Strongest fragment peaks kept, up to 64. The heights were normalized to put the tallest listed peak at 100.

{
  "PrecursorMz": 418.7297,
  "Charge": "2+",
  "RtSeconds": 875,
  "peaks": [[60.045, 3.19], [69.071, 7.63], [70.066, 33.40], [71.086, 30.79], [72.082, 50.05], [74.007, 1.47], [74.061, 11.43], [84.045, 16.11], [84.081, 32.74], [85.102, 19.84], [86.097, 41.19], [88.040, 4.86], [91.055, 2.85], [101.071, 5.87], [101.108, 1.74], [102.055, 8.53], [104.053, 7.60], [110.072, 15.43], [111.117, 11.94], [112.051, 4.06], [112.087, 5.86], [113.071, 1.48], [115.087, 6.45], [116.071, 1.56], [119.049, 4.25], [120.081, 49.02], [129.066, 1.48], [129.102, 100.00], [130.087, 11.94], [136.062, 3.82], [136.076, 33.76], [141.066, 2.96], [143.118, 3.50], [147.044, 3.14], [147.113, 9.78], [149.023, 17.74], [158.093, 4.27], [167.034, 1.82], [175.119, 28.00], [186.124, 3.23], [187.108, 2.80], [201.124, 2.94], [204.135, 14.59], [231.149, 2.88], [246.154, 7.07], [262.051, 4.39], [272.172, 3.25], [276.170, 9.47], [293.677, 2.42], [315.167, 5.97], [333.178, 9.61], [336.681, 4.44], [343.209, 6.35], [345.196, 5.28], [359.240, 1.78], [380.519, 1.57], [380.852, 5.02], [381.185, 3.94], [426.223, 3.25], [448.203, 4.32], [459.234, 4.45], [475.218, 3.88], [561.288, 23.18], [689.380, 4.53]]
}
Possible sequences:
* FKLDEGK (very high)
PTMs: none
Chemical formula: C38H61N9O12
Theoretical neutral mass: 835.4440 Da
Precursor mass error: +1.0 ppm
Share of listed intensity explained: 49%
Cleavages seen: 6 of 6
Source protein: Electron transfer flavoprotein-ubiquinone oxidoreductase (fzeA, A0A0H3C7Z9)
Taxon: Caulobacter vibrioides
Neutral mass: 835.445 Da
Stretches of unproven order: none
Annotated peaks: y1-H2O (129.102) | immonium F (120.081) | immonium L/I (86.097) | immonium K-NH3 (84.081) | y5 (561.288) | immonium E-H2O (84.045) | y2 (204.135) | y1-NH3 (130.087) | y1 (147.113) | y3 (333.178) | b2 (276.170) | immonium E (102.055) | y3-H2O (315.167) | y6++ (345.196) | immonium D (88.040) | y6 (689.380) | y6-NH3++ (336.681) | y4 (448.203) | y2-H2O (186.124) | y2-NH3 (187.108) | immonium K (101.108)

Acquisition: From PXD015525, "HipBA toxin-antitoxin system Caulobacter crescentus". Source species: Caulobacter vibrioides NA1000. Sample details: strain: NA1000; material: cells; genotype: wild type; time: exponential phase; medium: PYE; extract: SCX fraction, IMAC phosphopeptide enrichment. Proteolysis was carried out with trypsin. Spectra were recorded on Q Exactive using HCD fragmentation.